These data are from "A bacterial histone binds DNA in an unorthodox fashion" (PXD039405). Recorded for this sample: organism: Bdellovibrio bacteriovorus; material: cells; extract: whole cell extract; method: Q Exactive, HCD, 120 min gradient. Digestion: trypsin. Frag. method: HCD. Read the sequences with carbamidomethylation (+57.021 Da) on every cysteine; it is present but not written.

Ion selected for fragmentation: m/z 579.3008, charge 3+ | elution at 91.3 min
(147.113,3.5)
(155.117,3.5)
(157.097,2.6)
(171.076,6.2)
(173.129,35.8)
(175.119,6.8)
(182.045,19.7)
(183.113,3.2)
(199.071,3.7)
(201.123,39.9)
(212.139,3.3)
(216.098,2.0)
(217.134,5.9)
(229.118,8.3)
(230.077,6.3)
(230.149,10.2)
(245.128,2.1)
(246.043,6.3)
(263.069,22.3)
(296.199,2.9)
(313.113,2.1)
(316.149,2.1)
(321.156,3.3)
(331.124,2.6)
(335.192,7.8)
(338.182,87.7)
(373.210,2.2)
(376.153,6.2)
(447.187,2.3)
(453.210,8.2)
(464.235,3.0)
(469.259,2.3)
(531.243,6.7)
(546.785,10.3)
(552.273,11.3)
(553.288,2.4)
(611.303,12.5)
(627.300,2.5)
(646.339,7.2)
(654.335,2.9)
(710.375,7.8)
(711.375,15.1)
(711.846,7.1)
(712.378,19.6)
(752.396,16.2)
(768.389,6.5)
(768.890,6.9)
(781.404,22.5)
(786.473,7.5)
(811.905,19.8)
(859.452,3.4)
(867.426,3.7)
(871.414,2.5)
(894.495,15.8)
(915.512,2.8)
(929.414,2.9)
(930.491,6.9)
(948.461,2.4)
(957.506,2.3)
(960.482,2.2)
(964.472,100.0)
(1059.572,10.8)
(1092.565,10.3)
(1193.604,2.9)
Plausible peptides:
1. LSLDNTKPDSIVDYR, 99%
Calculated mass: 1734.8788 Da | Precursor mass error: +1.0 ppm | Intensity explained: 63% | Bond coverage: 13 of 14
Fragment matches:
(147.113,3.5) = none
(155.117,3.5) = none
(157.097,2.6) = none
(171.076,6.2) = none
(173.129,35.8) = a2
(175.119,6.8) = y1
(182.045,19.7) = none
(183.113,3.2) = b2-18
(199.071,3.7) = none
(201.123,39.9) = b2
(212.139,3.3) = internal-TK-18
(216.098,2.0) = internal-NT
(217.134,5.9) = none
(229.118,8.3) = internal-LD
(230.077,6.3) = internal-DN
(230.149,10.2) = internal-TK
(245.128,2.1) = none
(246.043,6.3) = none
(263.069,22.3) = none
(296.199,2.9) = b3-18
(313.113,2.1) = internal-DNT-18
(316.149,2.1) = internal-SLD
(321.156,3.3) = y2-17
(331.124,2.6) = internal-DNT
(335.192,7.8) = none
(338.182,87.7) = y2
(373.210,2.2) = none
(376.153,6.2) = none
(447.187,2.3) = none
(453.210,8.2) = y3
(464.235,3.0) = none
(469.259,2.3) = none
(531.243,6.7) = none
(546.785,10.3) = y9^2+
(552.273,11.3) = y4
(553.288,2.4) = none
(611.303,12.5) = none
(627.300,2.5) = b6-17
(646.339,7.2) = none
(654.335,2.9) = y11^2+
(710.375,7.8) = none
(711.375,15.1) = none
(711.846,7.1) = y12^2+
(712.378,19.6) = none
(752.396,16.2) = y6
(768.389,6.5) = y13^2+
(768.890,6.9) = y13^2+ iso1
(781.404,22.5) = none
(786.473,7.5) = none
(811.905,19.8) = y14^2+
(859.452,3.4) = none
(867.426,3.7) = y7
(871.414,2.5) = none
(894.495,15.8) = none
(915.512,2.8) = none
(929.414,2.9) = none
(930.491,6.9) = none
(948.461,2.4) = none
(957.506,2.3) = none
(960.482,2.2) = none
(964.472,100.0) = y8
(1059.572,10.8) = none
(1092.565,10.3) = y9
(1193.604,2.9) = y10
Probably mixed in: DM[Oxidation]IAVFETSK, 2+, precursor 578.78. Ions: 147.113 is y1, 263.069 is b2, 335.192 is y3, 376.153 is b3, 447.187 is b4, 464.235 is y4, 611.303 is y5, 710.375 is y6, 781.404 is y7, 894.495 is y8